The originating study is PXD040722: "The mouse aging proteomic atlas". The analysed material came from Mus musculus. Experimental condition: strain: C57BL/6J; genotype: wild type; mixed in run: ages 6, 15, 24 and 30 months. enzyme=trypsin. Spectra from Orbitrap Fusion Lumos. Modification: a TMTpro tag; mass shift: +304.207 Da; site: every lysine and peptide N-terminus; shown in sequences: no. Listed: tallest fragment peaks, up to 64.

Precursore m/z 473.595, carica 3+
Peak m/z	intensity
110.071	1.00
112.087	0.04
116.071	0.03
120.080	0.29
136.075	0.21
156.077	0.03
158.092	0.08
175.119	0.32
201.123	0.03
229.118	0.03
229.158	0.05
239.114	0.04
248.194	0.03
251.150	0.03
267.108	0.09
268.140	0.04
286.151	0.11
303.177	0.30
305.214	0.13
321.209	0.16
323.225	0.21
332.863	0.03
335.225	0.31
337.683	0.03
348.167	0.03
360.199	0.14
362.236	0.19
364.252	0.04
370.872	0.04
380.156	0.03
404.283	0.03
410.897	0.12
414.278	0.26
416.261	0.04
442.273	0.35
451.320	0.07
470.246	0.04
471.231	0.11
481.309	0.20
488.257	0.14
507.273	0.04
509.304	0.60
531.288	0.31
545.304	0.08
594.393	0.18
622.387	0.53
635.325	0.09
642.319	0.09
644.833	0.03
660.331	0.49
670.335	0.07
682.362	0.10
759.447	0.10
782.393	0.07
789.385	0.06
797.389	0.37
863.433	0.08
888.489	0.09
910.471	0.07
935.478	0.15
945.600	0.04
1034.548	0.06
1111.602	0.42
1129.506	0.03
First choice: GFLHEVEQR, 99%
Formula: C57[13C]7H100N16[15N]2O18 | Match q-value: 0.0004 | Source protein: FERM, ARHGEF and pleckstrin domain-containing protein 2 (Farp2, Q91VS8) | Residues: 595-603 | Protein's organism: Mus musculus | Precursor neutral mass: 1417.763 Da | Stretches of unproven order: V6-E7
Peaks accounted for: {"110.071": "imm(H)", "112.087": "imm(R-NH3)", "120.080": "imm(F)", "158.092": "y1-NH3", "175.119": "y1", "201.123": "int. EV-CO", "229.118": "int. EV", "239.114": "int. HE-CO", "251.150": "int. LH", "267.108": "int. HE", "286.151": "y2-NH3", "303.177": "y2", "305.214": "intact tag", "362.236": "b1", "481.309": "a2", "509.304": "b2", "531.288": "y4", "594.393": "a3", "622.387": "b3", "642.319": "y5-H2O", "660.331": "y5", "759.447": "b4", "797.389": "y6", "888.489": "b5", "910.471": "y7"}